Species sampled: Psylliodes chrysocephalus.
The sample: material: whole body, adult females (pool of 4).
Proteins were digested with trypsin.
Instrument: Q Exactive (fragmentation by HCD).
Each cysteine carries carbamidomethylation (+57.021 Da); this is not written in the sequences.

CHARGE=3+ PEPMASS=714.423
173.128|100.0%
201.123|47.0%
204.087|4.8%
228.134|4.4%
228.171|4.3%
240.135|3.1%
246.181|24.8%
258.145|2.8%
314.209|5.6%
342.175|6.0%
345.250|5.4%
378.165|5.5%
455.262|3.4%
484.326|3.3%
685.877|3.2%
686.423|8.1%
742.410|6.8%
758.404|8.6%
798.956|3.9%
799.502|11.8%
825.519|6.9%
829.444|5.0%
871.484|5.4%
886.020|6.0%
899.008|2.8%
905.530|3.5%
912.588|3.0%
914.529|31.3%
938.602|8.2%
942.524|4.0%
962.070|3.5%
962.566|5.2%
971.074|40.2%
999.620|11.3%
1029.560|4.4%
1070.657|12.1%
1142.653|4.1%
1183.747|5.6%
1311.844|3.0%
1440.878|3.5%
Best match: SILGGSSVEKIASILNNLVKV
Probability: 99%
PTMs: none
Intensity explained: 83%
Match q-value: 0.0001
Species: Psylliodes chrysocephalus
Explained peaks:
173.128|100.0% = y(3)++
201.123|47.0% = b(2)
204.087|4.8% = ?
228.134|4.4% = internal LN
228.171|4.3% = y(2)-H2O
240.135|3.1% = internal EK-H2O
246.181|24.8% = y(2)
258.145|2.8% = internal EK
314.209|5.6% = b(3)
342.175|6.0% = internal LNN
345.250|5.4% = y(3)
378.165|5.5% = ?
455.262|3.4% = internal ILNN
484.326|3.3% = ?
685.877|3.2% = ?
686.423|8.1% = y(6)
742.410|6.8% = ?
758.404|8.6% = ?
798.956|3.9% = ?
799.502|11.8% = y(7)
825.519|6.9% = ?
829.444|5.0% = ?
871.484|5.4% = ?
886.020|6.0% = y(17)++
899.008|2.8% = b(18)++
905.530|3.5% = y(18)-H2O++
912.588|3.0% = y(8)
914.529|31.3% = y(18)++
938.602|8.2% = ?
942.524|4.0% = ?
962.070|3.5% = y(19)-H2O++
962.566|5.2% = y(19)-NH3++
971.074|40.2% = y(19)++
999.620|11.3% = y(9)
1029.560|4.4% = ?
1070.657|12.1% = y(10)
1142.653|4.1% = ?
1183.747|5.6% = y(11)
1311.844|3.0% = y(12)
1440.878|3.5% = y(13)